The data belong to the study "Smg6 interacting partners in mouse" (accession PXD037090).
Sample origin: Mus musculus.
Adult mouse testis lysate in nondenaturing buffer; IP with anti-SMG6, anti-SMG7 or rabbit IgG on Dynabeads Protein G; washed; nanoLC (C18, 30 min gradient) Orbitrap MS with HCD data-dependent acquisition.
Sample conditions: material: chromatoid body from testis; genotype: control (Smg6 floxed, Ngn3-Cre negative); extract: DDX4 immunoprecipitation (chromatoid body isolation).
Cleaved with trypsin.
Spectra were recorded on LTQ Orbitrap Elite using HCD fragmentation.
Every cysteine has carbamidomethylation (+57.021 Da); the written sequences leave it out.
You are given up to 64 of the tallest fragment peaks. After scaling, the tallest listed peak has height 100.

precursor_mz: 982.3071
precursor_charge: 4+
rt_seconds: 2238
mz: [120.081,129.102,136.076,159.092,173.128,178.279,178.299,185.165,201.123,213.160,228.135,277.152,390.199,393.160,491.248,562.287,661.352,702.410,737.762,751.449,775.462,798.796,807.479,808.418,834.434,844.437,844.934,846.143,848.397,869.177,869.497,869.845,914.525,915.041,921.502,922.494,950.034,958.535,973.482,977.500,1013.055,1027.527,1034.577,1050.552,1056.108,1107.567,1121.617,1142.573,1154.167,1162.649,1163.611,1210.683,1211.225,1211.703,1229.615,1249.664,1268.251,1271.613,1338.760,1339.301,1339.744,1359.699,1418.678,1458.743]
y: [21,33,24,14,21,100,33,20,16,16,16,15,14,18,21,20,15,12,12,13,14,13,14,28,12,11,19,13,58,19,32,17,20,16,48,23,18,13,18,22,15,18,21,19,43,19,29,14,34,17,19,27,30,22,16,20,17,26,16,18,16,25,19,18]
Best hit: IVAPISDSPKPPPQRVTLTLPVLN(deam)AAQSIIFVATGEGK
Posterior probability: 25%
Alternatives: IVAPISDSPKPPPQRVTLTLPVLNAAQSIIFVATGEGK at M+1, probability 10%
Observed mass: 3925.199 Da
Labelled peaks (best match): 390.199 = y4, 491.248 = y5 +T, 562.287 = y6 +A, 661.352 = y7 +V, 808.418 = y8 +F, 921.502 = y9 +I, 1034.577 = y10 +I, 1121.617 = y11 +S, 1249.664 = y12 +Q, 213.160 = b2 +IV, 1056.108 = b20++, 1154.167 = b22++ +PV, 807.479 = b23+++ +L, 1268.251 = b24++ +N(deam), 869.497 = b25+++ +A, 129.102 = y1-H2O, 185.165 = a2, 120.081 = F immonium